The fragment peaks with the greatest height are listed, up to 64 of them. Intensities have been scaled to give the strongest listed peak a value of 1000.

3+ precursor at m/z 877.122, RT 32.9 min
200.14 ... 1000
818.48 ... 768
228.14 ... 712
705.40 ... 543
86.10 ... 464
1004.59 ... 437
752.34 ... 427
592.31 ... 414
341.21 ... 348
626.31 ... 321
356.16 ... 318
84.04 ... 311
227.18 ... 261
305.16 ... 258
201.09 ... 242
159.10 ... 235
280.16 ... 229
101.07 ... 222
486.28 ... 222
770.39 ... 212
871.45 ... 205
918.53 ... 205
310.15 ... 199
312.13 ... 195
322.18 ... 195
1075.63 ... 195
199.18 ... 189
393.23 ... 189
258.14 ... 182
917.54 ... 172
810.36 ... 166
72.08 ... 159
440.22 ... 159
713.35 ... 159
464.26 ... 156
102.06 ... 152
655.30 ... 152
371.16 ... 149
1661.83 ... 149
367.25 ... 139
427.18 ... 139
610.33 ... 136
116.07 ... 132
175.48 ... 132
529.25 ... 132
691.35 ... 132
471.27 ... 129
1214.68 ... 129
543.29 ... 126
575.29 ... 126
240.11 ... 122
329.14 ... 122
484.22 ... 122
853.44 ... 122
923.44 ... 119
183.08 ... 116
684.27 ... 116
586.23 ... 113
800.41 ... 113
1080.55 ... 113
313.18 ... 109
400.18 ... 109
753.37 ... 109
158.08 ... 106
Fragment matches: y2 +FR (322.18), y3 +A (393.23), y4 +A (464.26), y5 +Q (592.31), y6 +I (705.40), y7 +I (818.48), y8 +V (917.54), y9 +S (1004.59), y10 +A (1075.63), y15 (1661.83), y21(2+) (1080.55), b2 +NI (228.14), b3 +L (341.21), b8 (770.39), b9 +T (871.45), y2-17 (305.16), y5-17 (575.29), b8-17 (753.37), b9-18 (853.44), a2 (200.14), int. EA-18 (183.08), int. IL-28 (199.18), int. EA (201.09), int. IL (227.18), int. ASV (258.14), int. IQA (313.18), int. AEQA (400.18), int. PEEA (427.18), imm E-18 (84.04), imm L/I (86.10), imm Q (101.07)
Top hit: NILEATGATPEEAEQASVIIQAAFR (prob. 99%)
Modified residues: none | Explained intensity: 61% | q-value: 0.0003 | Protein: Uncharacterized protein LOC724309 (LOC724309, A0A7M7L3U0) | Protein's organism: Apis mellifera | Neutral mass: 2628.344 Da | Stretches of unproven order: N1-I2, A5-A8, E11-Q15, F24-R25

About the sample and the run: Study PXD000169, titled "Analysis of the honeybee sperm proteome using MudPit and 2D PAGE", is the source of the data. Taxon: Apis mellifera. Semen from mature males pooled, sperm pelleted by repeated centrifugation in Hayes solution; trypsin digestion; MudPIT: strong cation exchange then C18 reverse-phase HPLC on Agilent QTOF; 2D PAGE spots on C18 with Agilent ion trap. Sample conditions: material: sperm; time: adult male, 2-3 weeks after emergence; method: MudPIT, strong cation exchange then C18, Agilent QTOF. Peptides were generated by digestion with trypsin.